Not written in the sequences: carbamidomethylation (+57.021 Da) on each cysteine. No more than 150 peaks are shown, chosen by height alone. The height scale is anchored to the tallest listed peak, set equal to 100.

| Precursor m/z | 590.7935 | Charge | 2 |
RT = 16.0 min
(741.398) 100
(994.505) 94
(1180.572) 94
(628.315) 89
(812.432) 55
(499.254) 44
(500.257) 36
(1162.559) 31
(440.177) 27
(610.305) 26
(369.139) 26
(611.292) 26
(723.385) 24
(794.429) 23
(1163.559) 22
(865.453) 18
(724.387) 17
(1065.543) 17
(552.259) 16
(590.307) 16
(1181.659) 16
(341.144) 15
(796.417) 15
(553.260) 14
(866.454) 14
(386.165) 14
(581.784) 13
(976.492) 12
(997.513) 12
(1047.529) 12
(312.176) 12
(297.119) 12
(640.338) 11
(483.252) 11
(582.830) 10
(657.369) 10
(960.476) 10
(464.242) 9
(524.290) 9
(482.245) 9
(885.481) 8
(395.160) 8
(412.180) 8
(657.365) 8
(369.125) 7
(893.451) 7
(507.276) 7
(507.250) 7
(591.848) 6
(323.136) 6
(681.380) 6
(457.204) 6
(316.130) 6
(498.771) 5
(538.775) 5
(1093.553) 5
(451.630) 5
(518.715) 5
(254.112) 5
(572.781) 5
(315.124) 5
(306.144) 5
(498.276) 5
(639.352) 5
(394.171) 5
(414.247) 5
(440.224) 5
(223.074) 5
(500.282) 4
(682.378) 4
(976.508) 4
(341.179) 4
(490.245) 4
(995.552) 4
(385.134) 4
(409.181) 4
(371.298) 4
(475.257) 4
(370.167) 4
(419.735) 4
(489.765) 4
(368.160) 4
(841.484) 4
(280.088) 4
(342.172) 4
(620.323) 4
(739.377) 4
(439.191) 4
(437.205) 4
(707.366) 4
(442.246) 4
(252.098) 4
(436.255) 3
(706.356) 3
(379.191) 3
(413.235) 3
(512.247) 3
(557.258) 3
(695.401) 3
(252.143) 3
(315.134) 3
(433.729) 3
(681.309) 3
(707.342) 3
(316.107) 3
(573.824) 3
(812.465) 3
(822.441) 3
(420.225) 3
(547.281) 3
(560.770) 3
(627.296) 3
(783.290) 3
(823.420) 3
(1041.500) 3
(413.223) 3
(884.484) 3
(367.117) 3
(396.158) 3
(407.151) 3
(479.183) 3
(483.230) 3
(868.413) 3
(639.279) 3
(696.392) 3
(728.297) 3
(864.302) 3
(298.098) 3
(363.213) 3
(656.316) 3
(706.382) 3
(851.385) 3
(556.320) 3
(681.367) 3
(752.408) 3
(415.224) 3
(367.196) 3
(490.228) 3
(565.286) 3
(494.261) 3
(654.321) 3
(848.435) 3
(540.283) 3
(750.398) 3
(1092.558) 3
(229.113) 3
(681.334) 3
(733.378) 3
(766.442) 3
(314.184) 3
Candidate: DAQ(-nh3)AALQSTHR (less likely)
Explained peaks:
  741.398 y6
  994.505 y9
  1180.572 parent
  628.315 y5
  812.432 y7
  440.177 b5
  610.305 y5-H2O
  369.139 b4
  611.292 y5-NH3
  723.385 y6-H2O
  794.429 y7-H2O
  724.387 y6-H2O+i
  1065.543 y10
  341.144 a4
  581.784 parent-H2O^2
  976.492 y9-H2O
  1047.529 y10-H2O
  312.176 y2
  482.245 y4-H2O
  412.180 a5
  254.112 internal AQ(-nh3)A
  306.144 y5-NH3^2
  433.729 y8-NH3^2
  413.223 y3
  483.230 y4-NH3
  851.385 b9-H2O
  367.196 internal Q(-nh3)AAL

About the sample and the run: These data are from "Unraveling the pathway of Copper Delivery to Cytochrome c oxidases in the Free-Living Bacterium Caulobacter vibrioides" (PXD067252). Origin (species): Caulobacter vibrioides NA1000. Experimental condition: strain: NA1000; material: whole cells. The proteins underwent trypsin digestion. Acquisition was done on timsTOF Pro.